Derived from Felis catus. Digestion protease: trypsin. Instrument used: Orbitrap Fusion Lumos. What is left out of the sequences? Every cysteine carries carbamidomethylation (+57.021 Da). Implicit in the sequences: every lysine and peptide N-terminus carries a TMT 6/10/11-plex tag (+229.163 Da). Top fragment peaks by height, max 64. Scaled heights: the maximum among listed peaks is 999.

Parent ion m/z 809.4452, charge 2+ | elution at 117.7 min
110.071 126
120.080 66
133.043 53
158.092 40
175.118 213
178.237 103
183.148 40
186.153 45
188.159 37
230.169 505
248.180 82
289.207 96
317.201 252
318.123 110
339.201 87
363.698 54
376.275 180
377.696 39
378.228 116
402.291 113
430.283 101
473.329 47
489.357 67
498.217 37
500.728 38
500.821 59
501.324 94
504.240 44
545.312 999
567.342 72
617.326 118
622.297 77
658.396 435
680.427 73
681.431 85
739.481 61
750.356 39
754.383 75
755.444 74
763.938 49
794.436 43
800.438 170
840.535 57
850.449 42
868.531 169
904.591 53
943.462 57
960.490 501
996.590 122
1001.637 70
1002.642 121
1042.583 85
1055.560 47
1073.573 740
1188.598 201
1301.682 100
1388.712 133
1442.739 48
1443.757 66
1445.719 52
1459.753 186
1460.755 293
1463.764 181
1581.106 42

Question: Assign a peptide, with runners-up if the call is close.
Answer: SIDLPIQSSLCR
Confidence: 0.99

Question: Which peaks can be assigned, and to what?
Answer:
175.118	y1
622.297	y5
750.356	y6
960.490	y8
1073.573	y9
1188.598	y10
1301.682	y11
317.201	b1
430.283	b2
545.312	b3
658.396	b4
755.444	b5
868.531	b6
996.590	b7
1443.757	b11
158.092	y1-NH3
318.123	y2-NH3
943.462	y8-NH3
1055.560	y9-H2O
289.207	a1
402.291	a2
840.535	a6
800.438	precursor-H2O²⁺
339.201	int(PIQ)
133.043	immonium C(cam)
230.169	tag ion

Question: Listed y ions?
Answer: y1, y5, y6, y8, y9, y10 and y11.

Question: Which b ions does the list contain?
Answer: b1, b2, b3, b4, b5, b6, b7 and b11.

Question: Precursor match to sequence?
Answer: Taking 809.4452 as the calculated m/z, the error equals 0.0 ppm.